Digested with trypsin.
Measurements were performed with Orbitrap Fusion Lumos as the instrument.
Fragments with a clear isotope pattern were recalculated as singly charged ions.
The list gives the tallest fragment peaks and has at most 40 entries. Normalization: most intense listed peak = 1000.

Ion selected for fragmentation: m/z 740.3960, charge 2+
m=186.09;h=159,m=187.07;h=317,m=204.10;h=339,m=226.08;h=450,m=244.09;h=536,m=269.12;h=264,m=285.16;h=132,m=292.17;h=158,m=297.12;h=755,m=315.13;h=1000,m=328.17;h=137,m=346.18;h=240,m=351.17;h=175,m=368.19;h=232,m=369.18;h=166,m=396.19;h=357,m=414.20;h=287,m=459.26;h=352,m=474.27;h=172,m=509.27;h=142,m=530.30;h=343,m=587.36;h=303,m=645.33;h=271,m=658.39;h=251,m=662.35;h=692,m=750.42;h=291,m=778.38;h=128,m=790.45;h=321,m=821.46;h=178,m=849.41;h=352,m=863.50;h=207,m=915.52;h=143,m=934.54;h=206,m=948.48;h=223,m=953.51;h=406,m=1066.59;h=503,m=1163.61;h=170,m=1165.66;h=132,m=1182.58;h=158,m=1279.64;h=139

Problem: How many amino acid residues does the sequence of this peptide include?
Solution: A total of 13 residues.

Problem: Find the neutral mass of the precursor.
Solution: The value is 1478.777 Da, the product of (m/z − 1.00728) and 2.

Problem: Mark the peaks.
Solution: 204.10 y_2, 662.35 y_6, 790.45 y_7, 953.51 y_8, 1066.59 y_9, 1165.66 y_10, 244.09 b_2, 315.13 b_3, 414.20 b_4, 1163.61 b_10, 186.09 y_2-H2O, 187.07 y_2-NH3, 645.33 y_6-NH3, 226.08 b_2-H2O, 297.12 b_3-H2O, 396.19 b_4-H2O, 509.27 b_5-H2O, 285.16 NAV internal, 292.17 YK internal, 328.17 PTF-H2O internal, 346.18 PTF internal, 459.26 PTFL internal, 474.27 KPTF internal, 530.30 PTFLA internal

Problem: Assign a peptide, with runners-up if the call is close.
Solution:
#1 ENAVLYKPTFLAN: 99%

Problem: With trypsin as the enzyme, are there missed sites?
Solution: No.

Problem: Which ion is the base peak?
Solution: It is b_3 at m/z 315.13: the first 3 residues (ENA), charge 1+.